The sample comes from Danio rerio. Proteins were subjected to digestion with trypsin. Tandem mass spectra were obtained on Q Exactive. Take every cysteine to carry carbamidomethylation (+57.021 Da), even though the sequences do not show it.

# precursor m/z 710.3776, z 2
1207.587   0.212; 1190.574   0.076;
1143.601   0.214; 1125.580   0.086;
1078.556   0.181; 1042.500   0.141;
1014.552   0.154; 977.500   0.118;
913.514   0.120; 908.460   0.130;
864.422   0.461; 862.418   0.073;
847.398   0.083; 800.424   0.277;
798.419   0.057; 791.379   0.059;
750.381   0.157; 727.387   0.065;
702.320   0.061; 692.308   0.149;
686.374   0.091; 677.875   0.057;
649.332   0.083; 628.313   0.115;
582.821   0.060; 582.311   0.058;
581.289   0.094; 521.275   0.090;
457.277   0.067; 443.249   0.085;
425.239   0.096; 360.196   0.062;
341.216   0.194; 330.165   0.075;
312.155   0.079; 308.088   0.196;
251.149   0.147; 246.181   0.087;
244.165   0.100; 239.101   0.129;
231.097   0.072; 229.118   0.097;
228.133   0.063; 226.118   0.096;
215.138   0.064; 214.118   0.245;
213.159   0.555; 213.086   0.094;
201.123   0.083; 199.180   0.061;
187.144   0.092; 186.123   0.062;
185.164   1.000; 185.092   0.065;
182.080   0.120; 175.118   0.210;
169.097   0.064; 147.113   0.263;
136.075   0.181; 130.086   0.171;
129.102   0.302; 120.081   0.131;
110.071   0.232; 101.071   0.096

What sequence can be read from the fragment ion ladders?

Precursor m/z 710.3776, charge 2+, neutral mass 1418.741 Da.

With water plus a proton (19.018) as the starting point, the y ladder from the C-terminus reads:
y1 147.113: +128.095 = K
y2 246.181: +99.068 = V
y4 521.275: +275.094 = a gap, perhaps M(+15.99) + Q
y5 649.332: +128.057 = Q
y6 750.381: +101.049 = T
y7 864.422: +114.041 = N
y8 977.500: +113.078 = L/I
y9 1078.556: +101.056 = T
y10 1207.587: +129.031 = E
From the last y ion up to MH+: 212.16 = a gap, perhaps L/I + V

In the b series, reading runs from the N-terminus and begins at a proton (1.007):
b2 213.159: +212.152 = a gap, perhaps L/I + V
b4 443.249: +230.090 = a gap, perhaps E + T, or M + V

These singly charged ions give only part of the sequence: [gap 212.152]ETLNTQ[gap 275.094]VK. L stands for leucine or isoleucine, which have the same mass.

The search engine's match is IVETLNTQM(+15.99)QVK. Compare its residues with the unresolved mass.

212.152 = IV (calculated 212.152)
275.094 = M(+15.99)Q (calculated 275.094)
Whole peptide: calculated 1418.744 Da, measured 1418.741.

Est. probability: 99%
Peak identities: 101.071 = imm Q, 129.102 = y1-H2O, 130.086 = y1-NH3, 147.113 = y1, 185.164 = a2, 187.144 = int TL-CO, 201.123 = int VE-CO, 213.086 = int ET-H2O, 213.159 = b2, 215.138 = int TL, 228.133 = int LN, 229.118 = int VE, 231.097 = int ET, 246.181 = y2, 312.155 = int VET-H2O, 330.165 = int VET, 425.239 = b4-H2O, 443.249 = b4, 457.277 = y4-CH4SO, 521.275 = y4, 649.332 = y5, 750.381 = y6, 800.424 = y7-CH4SO, 847.398 = y7-NH3, 864.422 = y7, 913.514 = y8-CH4SO, 977.500 = y8, 1014.552 = y9-CH4SO, 1078.556 = y9, 1143.601 = y10-CH4SO, 1190.574 = y10-NH3, 1207.587 = y10